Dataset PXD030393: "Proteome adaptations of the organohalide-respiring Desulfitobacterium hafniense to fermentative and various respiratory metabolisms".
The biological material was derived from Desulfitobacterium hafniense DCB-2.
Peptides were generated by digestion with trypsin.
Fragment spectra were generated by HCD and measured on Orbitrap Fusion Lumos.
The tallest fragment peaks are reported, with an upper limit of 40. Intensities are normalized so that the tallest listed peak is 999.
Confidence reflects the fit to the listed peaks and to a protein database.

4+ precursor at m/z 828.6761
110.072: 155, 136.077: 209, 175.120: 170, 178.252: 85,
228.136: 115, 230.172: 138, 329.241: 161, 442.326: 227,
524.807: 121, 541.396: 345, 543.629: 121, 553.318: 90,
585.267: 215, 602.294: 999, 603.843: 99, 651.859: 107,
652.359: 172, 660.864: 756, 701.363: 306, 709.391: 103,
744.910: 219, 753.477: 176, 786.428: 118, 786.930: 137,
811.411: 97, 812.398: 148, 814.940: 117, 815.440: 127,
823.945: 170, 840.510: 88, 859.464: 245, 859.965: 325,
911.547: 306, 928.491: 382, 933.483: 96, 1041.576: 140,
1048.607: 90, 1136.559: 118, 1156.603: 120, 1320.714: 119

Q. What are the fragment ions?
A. 175.120 y1; 602.294 y5; 701.363 y6; 928.491 y8; 1041.576 y9; 1156.603 y10; 329.241 b1; 442.326 b2; 541.396 b3; 753.477 b5; 840.510 b6; 911.547 b7; 1048.607 b8; 524.807 b8²⁺; 553.318 b9²⁺; 603.843 b10²⁺; 1320.714 b11; 660.864 b11²⁺; 709.391 b12²⁺; 744.910 b13²⁺; 823.945 b15²⁺; 859.464 b16²⁺; 585.267 y5-NH3; 811.411 y7-H2O; 812.398 y7-NH3; 651.859 b11-H2O²⁺; 786.428 b14-H2O²⁺; 814.940 b15-H2O²⁺; 228.136 int(VQ); 110.072 imm. H; 136.077 imm. Y; 230.172 whole tag; 786.930 b14-H2O²⁺ M+1; 815.440 b15-H2O²⁺ M+1; 859.965 b16²⁺ M+1

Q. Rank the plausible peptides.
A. (tmt)-VIVPDSAHGTNPATGAM(ox)AGYDIVQVPSNER
Confidence: 99%

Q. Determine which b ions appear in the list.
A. b1, b2, b3, b5, b6, b7, b8, b9, b10, b11, b12, b13, b15 and b16.

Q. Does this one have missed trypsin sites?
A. None were missed.

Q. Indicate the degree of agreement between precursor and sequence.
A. That is an error of +9.0 ppm, since the calculated m/z is 828.6687.